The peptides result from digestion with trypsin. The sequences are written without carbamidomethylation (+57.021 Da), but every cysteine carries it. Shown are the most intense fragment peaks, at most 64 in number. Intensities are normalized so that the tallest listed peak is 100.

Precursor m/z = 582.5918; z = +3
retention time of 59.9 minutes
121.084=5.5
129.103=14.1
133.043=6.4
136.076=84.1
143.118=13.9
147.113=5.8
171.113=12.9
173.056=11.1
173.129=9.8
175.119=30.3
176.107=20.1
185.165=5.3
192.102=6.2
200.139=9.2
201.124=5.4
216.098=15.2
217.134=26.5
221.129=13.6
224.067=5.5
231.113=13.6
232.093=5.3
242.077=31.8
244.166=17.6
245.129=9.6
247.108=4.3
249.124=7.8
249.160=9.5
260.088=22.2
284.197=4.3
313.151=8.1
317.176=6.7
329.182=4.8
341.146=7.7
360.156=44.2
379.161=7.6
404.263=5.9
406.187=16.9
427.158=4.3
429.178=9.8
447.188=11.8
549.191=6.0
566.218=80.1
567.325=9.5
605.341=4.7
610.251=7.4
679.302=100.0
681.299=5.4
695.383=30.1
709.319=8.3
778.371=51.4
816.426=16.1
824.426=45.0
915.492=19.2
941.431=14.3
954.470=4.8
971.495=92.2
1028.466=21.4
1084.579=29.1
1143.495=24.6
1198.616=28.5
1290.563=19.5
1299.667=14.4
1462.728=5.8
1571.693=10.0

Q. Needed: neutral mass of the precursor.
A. 1744.754 Da. Working: subtract the proton mass 1.00728 from the m/z, then multiply by 3.

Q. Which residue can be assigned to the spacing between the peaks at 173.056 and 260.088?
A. Subtraction gives 87.032, which matches the residue mass of serine (S) (87.032).

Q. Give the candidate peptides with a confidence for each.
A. DGSVPFDSYVICCAR, 99%

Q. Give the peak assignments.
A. 679.30 is y5, 136.08 is imm Y, 566.22 is y4, 778.37 is y6, 360.16 is int PFD, 242.08 is b3-H2O, 175.12 is y1, 217.13 is int PF-CO, 1143.50 is y9, 260.09 is b3, 1028.47 is y8, 1290.56 is y10, 406.19 is y3, 941.43 is y7, 447.19 is int PFDS, 173.06 is b2, 245.13 is int PF, 709.32 is int PFDSYV, 341.15 is b4-H2O, 610.25 is int PFDSY, 133.04 is imm C(cam), 549.19 is y4-NH3, 232.09 is a3

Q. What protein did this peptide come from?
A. Family C2 unassigned peptidase (C02 family) (A0A3Q0KJ03), residues 732 to 746.

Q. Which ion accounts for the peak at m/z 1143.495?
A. The signal at m/z 1143.495 corresponds to y9, namely the last 9 residues (DSYVICCAR), charge 1+.